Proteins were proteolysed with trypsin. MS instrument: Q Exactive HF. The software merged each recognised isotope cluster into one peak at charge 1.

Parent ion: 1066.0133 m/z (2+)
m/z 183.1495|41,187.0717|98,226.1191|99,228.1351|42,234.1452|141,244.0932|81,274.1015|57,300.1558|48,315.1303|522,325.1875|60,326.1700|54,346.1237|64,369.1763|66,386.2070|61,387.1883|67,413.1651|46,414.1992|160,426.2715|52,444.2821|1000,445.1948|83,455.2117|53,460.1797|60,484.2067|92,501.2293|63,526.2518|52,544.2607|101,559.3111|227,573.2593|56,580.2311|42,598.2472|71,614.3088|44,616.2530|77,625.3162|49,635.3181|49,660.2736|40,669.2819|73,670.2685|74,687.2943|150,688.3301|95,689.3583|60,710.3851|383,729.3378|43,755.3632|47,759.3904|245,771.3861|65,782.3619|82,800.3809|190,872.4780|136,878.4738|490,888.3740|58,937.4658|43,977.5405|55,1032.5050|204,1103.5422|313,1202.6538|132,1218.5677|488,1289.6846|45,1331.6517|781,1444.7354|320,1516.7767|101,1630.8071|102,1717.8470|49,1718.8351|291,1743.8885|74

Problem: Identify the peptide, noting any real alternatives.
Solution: ADQVSDAILDAC(cam)LAEDPLSK (prob. 99%)

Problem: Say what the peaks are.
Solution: 444.2821 (y4), 1331.6517 (y12), 315.1303 (b3), 1218.5677 (y11), 1444.7354 (y13), 1103.5422 (y10), 759.3904 (y7), 559.3111 (y5), 1032.5050 (y9), 800.3809 (b8), 414.1992 (b4), 687.2943 (b7), 234.1452 (y2), 872.4780 (y8), 1630.8071 (y15), 187.0717 (b2), 484.2067 (b5-NH3), 782.3619 (b8-H2O), 244.0932 (int. DQ), 616.2530 (b6), 670.2685 (b7-NH3), 669.2819 (b7-H2O), 598.2472 (b6-H2O), 387.1883 (int. SDAI), 501.2293 (b5), 386.2070 (a4), 274.1015 (int. SDA), 326.1700 (int. DPL), 455.2117 (int. EDPL), 426.2715 (y4-H2O), 1717.8470 (y16), 300.1558 (int. DAI), 413.1651 (int. AEDP), 228.1351 (int. QV)

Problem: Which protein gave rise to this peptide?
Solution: S-adenosylmethionine synthase (VDGE_03272, A0A444RY69), residues 94 to 113; number of other genes with the same peptide: 1.

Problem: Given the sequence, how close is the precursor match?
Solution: Theory gives m/z 1066.0148; the error is then -1.4 ppm.